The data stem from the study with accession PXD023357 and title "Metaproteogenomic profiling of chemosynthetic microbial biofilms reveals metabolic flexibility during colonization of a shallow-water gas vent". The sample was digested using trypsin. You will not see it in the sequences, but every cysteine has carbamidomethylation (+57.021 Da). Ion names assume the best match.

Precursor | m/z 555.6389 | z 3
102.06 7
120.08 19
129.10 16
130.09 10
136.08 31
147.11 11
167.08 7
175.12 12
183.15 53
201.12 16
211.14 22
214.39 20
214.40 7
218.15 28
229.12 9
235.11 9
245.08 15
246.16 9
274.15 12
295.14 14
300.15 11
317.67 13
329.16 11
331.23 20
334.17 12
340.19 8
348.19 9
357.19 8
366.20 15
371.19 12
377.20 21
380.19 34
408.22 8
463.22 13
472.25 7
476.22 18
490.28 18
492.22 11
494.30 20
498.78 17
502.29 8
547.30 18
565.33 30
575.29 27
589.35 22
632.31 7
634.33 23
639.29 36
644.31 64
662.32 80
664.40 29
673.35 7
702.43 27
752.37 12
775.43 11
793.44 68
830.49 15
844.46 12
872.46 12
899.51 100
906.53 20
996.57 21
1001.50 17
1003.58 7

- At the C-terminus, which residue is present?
  Lysine, written K.

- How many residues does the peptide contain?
  Length: 15 residues.

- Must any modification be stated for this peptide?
  No, nothing to report.

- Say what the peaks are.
  y(1) +K = 147.11; y(2) +A = 218.15; y(3) +I = 331.23; y(4) +Y = 494.30; y(5) +A = 565.33; y(6) +V = 664.40; y(7) +E = 793.44; y(8) +I = 906.53; y(9) +P = 1003.58; y(9)^2 = 502.29; b(3) +GRD = 329.16; b(4) +F = 476.22; b(5) +V = 575.29; b(6) +S = 662.32; b(7)^2 +P = 380.19; b(8) +I = 872.46; b(9) +E = 1001.50; y(1)-H2O = 129.10; y(1)-NH3 = 130.09; y(2)-NH3 = 201.12; y(7)-H2O = 775.43; b(6)-H2O = 644.31; b(7)-H2O^2 = 371.19; a(5) = 547.30; a(6) = 634.33; a(8) = 844.46; internal-PI-CO = 183.15; internal-PI = 211.14; internal-EV = 229.12; internal-AY = 235.11; internal-EVA = 300.15; internal-FVS = 334.17; internal-PIE = 340.19; internal-AYI = 348.19; internal-EVAY = 463.22; internal-PIEVAY = 673.35; imm(E) = 102.06; imm(F) = 120.08; imm(Y) = 136.08

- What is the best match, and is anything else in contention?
  GRDFVSPIEVAYIAK [0.99]